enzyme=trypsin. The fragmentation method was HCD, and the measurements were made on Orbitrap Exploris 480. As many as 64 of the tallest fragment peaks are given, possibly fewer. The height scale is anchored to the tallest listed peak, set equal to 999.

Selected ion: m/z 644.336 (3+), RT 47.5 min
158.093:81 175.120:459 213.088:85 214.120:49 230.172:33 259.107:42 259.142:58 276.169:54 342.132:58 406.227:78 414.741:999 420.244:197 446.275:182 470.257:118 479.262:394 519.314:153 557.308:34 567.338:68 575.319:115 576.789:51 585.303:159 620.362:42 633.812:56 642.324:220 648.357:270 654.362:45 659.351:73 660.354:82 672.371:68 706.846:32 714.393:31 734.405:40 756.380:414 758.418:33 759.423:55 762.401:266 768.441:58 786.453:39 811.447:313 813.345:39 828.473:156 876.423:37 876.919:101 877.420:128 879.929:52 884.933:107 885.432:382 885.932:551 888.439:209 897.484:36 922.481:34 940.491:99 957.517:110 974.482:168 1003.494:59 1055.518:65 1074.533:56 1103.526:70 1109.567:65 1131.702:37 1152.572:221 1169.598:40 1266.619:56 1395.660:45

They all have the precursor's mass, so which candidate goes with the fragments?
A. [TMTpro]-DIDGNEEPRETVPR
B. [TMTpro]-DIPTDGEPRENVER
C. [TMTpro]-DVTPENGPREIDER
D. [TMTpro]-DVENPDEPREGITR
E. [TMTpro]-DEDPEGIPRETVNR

Option: D; peptide: [TMTpro]-DVENPDEPREGITR.

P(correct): 0.99
Ions assigned: 158.093 y1-NH3; 175.120 y1; 213.088 int PD; 259.142 y2-NH3; 276.169 y2; 342.132 int PDE; 406.227 y7-NH3^2+; 414.741 y7^2+; 420.244 b1; 446.275 y4; 470.257 y8-H2O^2+; 479.262 y8^2+; 519.314 b2; 557.308 y5-H2O; 575.319 y5; 576.789 y10-NH3^2+; 585.303 y10^2+; 620.362 a3; 633.812 y11-NH3^2+; 642.324 y11^2+; 648.357 b3; 654.362 int PREGIT; 706.846 y12^2+; 714.393 y6-NH3; 734.405 a4; 756.380 y13^2+; 762.401 b4; 811.447 y7-NH3; 828.473 y7; 940.491 y8-NH3; 957.517 y8; 974.482 b6; 1055.518 y9-NH3; 1103.526 b7; 1152.572 y10-NH3; 1169.598 y10; 1266.619 y11-NH3; 1395.660 y12-NH3